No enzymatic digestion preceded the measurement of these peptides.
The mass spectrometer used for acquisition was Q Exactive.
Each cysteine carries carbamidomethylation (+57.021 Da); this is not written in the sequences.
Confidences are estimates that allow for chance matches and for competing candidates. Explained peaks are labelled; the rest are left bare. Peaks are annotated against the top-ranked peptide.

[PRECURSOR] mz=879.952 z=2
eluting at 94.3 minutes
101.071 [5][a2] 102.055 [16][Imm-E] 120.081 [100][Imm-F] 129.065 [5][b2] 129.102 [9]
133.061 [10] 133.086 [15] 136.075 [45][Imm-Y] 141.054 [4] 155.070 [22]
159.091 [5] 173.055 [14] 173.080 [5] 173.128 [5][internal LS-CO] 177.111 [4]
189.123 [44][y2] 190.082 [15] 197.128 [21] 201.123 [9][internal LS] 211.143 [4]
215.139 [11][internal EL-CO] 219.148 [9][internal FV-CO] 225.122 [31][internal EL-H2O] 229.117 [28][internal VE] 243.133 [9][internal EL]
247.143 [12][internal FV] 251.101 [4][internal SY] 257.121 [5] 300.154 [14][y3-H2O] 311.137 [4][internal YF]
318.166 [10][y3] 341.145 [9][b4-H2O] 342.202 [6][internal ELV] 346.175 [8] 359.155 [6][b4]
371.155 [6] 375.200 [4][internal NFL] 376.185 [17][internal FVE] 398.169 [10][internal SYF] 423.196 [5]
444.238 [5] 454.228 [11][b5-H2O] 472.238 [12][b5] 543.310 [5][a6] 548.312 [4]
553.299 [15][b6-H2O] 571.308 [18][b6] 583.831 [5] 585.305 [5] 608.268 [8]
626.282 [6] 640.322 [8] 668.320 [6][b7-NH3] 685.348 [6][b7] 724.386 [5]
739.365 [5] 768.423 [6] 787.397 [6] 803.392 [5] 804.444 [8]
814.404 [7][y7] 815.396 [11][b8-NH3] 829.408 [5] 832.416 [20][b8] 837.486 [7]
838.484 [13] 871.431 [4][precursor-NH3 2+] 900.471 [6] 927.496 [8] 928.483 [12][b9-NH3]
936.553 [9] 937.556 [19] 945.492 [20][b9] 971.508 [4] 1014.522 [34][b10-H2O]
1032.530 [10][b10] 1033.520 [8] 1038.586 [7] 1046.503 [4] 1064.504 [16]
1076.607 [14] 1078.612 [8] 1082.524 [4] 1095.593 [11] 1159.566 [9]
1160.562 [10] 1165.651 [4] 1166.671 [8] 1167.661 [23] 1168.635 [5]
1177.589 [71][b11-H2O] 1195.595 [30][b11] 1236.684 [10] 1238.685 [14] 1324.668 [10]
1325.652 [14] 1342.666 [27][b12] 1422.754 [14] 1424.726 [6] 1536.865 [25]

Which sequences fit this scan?
AGTELVNFLSYFVELG (confidence 99%)

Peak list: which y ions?
y2, y3 and y7.

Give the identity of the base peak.
The signal at m/z 120.081 corresponds to Imm-F, namely the immonium ion of phenylalanine.